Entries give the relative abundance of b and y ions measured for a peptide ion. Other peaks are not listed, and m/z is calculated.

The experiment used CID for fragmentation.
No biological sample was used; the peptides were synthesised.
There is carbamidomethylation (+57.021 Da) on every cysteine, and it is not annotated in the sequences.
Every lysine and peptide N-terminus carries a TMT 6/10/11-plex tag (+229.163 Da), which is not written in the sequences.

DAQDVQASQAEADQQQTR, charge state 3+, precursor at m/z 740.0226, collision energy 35
- 266.646 (5) [y4++];
- 276.167 (23) [y2+];
- 345.197 (18) [b1+];
- 388.188 (3) [y6++];
- 404.225 (33) [y3+];
- 416.234 (21) [b2+];
- 488.228 (13) [y8++];
- 523.747 (10) [y9++];
- 532.284 (56) [y4+];
- 544.293 (44) [b3+];
- 587.776 (15) [y10++];
- 631.292 (23) [y11++];
- 659.320 (23) [b4+];
- 660.342 (46) [y5+];
- 666.811 (13) [y12++];
- 758.388 (97) [b5+];
- 775.369 (100) [y6+];
- 780.374 (8) [y14++];
- 837.888 (5) [y15++];
- 846.406 (67) [y7+];
- 886.447 (54) [b6+];
- 937.435 (5) [y17++];
- 957.484 (62) [b7+];
- 975.449 (64) [y8+];
- 1044.516 (23) [b8+];
- 1046.486 (41) [y9+];
- 1172.574 (21) [b9+];
- 1243.612 (21) [b10+];
- 1372.654 (15) [b11+];
- 1443.691 (5) [b12+]

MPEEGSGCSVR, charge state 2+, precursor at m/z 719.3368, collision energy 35
- 333.155 (16) [y6++];
- 361.211 (38) [b1+];
- 361.666 (5) [y7++];
- 458.263 (1) [b2+];
- 521.250 (2) [y4+];
- 578.271 (3) [y5+];
- 587.306 (13) [b3+];
- 665.304 (4) [y6+];
- 722.325 (2) [y7+];
- 773.370 (3) [b5+];
- 851.368 (15) [y8+];
- 860.402 (3) [b6+];
- 917.424 (4) [b7+];
- 980.410 (3) [y9+];
- 1077.463 (100) [y10+];
- 1164.486 (4) [b9+];
- 1263.555 (5) [b10+]

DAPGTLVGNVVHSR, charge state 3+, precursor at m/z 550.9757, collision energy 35
- 175.119 (2) [y1+];
- 200.109 (1) [y3++];
- 249.643 (2) [y4++];
- 262.151 (11) [y2+];
- 299.177 (2) [y5++];
- 345.197 (3) [b1+];
- 356.198 (5) [y6++];
- 384.709 (27) [y7++];
- 399.210 (30) [y3+];
- 416.234 (12) [b2+];
- 434.243 (28) [y8++];
- 490.785 (5) [y9++];
- 498.278 (73) [y4+];
- 513.287 (1) [b3+];
- 569.820 (2) [y11++];
- 570.308 (9) [b4+];
- 597.347 (14) [y5+];
- 618.346 (5) [y12++];
- 653.865 (39) [y13++];
- 671.356 (54) [b5+];
- 695.388 (13) [b12++];
- 711.390 (27) [y6+];
- 738.904 (6) [b13++];
- 768.411 (100) [y7+];
- 784.440 (80) [b6+];
- 867.480 (26) [y8+];
- 883.509 (15) [b7+];
- 940.530 (7) [b8+];
- 980.564 (2) [y9+];
- 1054.573 (5) [b9+];
- 1153.641 (2) [b10+];
- 1252.710 (2) [b11+]

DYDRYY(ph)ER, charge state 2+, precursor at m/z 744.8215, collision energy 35
- 345.197 (50) [b1+];
- 433.681 (3) [y5++];
- 471.730 (1) [b5++];
- 508.260 (5) [b2+];
- 547.191 (5) [y3+];
- 572.727 (21) [y7++];
- 623.287 (100) [b3+];
- 657.766 (11) [b7++];
- 710.255 (10) [y4+];
- 779.389 (4) [b4+];
- 866.356 (82) [y5+];
- 942.452 (3) [b5+];
- 981.383 (4) [y6+];
- 1144.446 (47) [y7+];
- 1314.524 (16) [b7+]

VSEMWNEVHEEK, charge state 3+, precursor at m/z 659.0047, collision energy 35
- 329.239 (4) [b1+];
- 376.276 (25) [y1+];
- 386.214 (60) [y4++];
- 416.271 (2) [b2+];
- 435.748 (20) [y5++];
- 500.269 (3) [y6++];
- 505.318 (59) [y2+];
- 545.313 (17) [b3+];
- 557.291 (5) [y7++];
- 634.361 (100) [y3+];
- 650.330 (23) [y8++];
- 671.327 (25) [b9++];
- 676.354 (34) [b4+];
- 715.850 (4) [y9++];
- 735.848 (40) [b10++];
- 771.420 (83) [y4+];
- 780.372 (1) [y10++];
- 800.369 (20) [b11++];
- 823.888 (11) [y11++];
- 862.433 (27) [b5+];
- 870.488 (10) [y5+];
- 976.476 (12) [b6+];
- 999.531 (3) [y6+];
- 1105.519 (39) [b7+];
- 1113.574 (2) [y7+];
- 1204.587 (43) [b8+]